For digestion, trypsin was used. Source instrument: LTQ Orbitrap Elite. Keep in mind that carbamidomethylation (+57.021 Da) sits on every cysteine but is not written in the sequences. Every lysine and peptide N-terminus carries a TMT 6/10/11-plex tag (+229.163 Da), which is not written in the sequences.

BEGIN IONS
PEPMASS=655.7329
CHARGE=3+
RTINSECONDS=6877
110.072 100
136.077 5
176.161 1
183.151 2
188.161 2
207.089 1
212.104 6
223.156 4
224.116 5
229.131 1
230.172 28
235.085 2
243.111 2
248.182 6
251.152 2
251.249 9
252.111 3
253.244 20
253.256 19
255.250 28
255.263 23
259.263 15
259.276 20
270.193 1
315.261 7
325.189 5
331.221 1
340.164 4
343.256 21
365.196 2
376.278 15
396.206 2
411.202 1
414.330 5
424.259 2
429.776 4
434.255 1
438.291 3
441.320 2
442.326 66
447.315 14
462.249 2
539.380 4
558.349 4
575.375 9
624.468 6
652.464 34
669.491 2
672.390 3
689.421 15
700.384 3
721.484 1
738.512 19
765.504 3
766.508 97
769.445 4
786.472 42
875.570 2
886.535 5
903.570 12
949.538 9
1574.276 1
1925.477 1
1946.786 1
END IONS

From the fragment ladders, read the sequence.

The precursor sits at m/z 655.7329 with charge 3+, so the neutral mass is 1964.177 Da.

From a start of water plus a proton (19.018), the y ions read from the C-terminal end:
y1 376.278: +357.260 = K(+229.16)
y2 447.315: +71.037 = A
y3 575.375: +128.060 = Q
y4 689.421: +114.046 = N
y5 786.472: +97.051 = P
y6 949.538: +163.066 = Y
Gap from the last y ion to MH+: 1015.65 = an open gap

b ladder from the N-terminus, baseline proton = 1.007:
b1 343.256: +342.249 = L/I with the terminal +229.16
b2 442.326: +99.070 = V
b3 539.380: +97.054 = P
b4 652.464: +113.084 = L/I
b5 766.508: +114.044 = N
b6 903.570: +137.062 = H

Joining the ladders at b 903.570 and y 949.538: 113.08 = L/I

Peptide: IVPLNHLYPNQAK | calculated mass: 1964.161 Da. The masses do not tell L from I, so that choice is not read from the ladders.

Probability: 99%
Peak identities: H immonium at 110.072, Y immonium at 136.077, int PN at 212.104, int HL-CO at 223.156, int NH-CO at 224.116, tag ion at 230.172, int NQ at 243.111, int HL at 251.152, int NH at 252.111, a1 at 315.261, int PLN at 325.189, int PNQ at 340.164, b1 at 343.256, int LNH at 365.196, y1 at 376.278, int PNQA at 411.202, a2 at 414.330, int VPLN at 424.259, b2 at 442.326, y2 at 447.315, int PLNH at 462.249, b3 at 539.380, y3-NH3 at 558.349, y3 at 575.375, a4 at 624.468, b4 at 652.464, y4-NH3 at 672.390, y4 at 689.421, a5 at 738.512, b5 at 766.508, y5-NH3 at 769.445, y5 at 786.472, a6 at 875.570, b6-NH3 at 886.535, b6 at 903.570, y6 at 949.538